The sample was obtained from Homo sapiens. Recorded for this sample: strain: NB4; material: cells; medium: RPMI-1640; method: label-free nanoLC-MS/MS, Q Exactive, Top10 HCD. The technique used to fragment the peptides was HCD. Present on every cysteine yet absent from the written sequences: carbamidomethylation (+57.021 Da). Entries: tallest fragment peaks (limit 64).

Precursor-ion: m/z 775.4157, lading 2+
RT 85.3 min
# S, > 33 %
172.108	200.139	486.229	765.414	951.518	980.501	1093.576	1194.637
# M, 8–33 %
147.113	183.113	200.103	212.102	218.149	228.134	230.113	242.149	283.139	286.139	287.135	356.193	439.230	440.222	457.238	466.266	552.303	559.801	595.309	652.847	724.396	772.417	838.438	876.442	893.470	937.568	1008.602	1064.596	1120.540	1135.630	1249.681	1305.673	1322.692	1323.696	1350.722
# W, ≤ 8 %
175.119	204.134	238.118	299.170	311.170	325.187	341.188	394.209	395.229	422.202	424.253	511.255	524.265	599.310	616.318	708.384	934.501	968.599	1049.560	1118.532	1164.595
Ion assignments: 147.113 y1 +K | 218.149 y2 +A | 466.266 y4 +TF | 595.309 y5 +E | 708.384 y6 +L | 765.414 y7 +G | 893.470 y8 +Q | 980.501 y9 +S | 1093.576 y10 +L | 1194.637 y11 +T | 1322.692 y12 +Q | 228.134 b2 +NL | 356.193 b3 +Q | 457.238 b4 +T | 876.442 y8-NH3 | 1305.673 y12-NH3 | 652.847 y12-H2O²⁺ | 439.230 b4-H2O | 200.139 a2 | 212.102 internal QT-H2O | 230.113 internal QT | 242.149 internal LQ | 299.170 internal QGL | 1323.696 y12 13C
Call: NLQTLSQGLETFAK (confidence 99%)
PTMs: none; Calculated mass: 1548.8148 Da; Explained intensity: 52%; Protein: Magnesium-dependent phosphatase 1 (MDP1, Q86V88); Protein positions: 146-159; Residues the ladder does not order: N1-L2, T11-F12